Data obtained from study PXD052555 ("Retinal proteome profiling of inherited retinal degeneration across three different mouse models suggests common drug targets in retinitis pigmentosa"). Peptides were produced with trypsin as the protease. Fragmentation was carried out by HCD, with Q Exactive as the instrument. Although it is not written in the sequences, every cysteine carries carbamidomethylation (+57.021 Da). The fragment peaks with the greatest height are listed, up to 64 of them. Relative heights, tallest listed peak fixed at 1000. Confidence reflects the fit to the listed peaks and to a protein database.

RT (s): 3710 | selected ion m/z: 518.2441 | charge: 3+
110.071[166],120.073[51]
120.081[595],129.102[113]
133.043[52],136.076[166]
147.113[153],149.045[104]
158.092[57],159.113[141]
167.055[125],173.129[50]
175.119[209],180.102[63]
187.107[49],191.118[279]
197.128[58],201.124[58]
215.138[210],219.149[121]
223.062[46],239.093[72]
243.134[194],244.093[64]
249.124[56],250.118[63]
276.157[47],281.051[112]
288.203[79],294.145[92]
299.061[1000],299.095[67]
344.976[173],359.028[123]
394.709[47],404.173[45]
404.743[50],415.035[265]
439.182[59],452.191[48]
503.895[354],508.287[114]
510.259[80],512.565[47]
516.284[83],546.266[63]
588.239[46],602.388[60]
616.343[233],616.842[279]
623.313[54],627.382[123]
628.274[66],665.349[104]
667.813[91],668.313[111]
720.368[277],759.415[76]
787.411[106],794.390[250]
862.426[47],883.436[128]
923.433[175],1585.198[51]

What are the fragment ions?
175.119 → y1
508.287 → y4
623.313 → y5
720.368 → y6
883.436 → y7
546.266 → y9 2+
667.813 → y11 2+
158.092 → y1-NH3
191.118 → a2
512.565 → precursor-NH3 3+
452.191 → int(NEAH)
110.071 → H immonium
120.081 → F immonium
136.076 → Y immonium
668.313 → y11 2+ isotope

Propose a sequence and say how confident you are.
AFNEAHYPDVYAR, probability 0.99

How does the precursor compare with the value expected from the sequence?
From the calculated m/z, 518.2442, an error of -0.1 ppm follows.

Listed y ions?
y1, y4, y5, y6, y7, y9 and y11.

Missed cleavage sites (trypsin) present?
Missed cleavages: none.

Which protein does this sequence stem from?
Visual system homeobox 2 (Vsx2, Q61412), residues 166 to 178.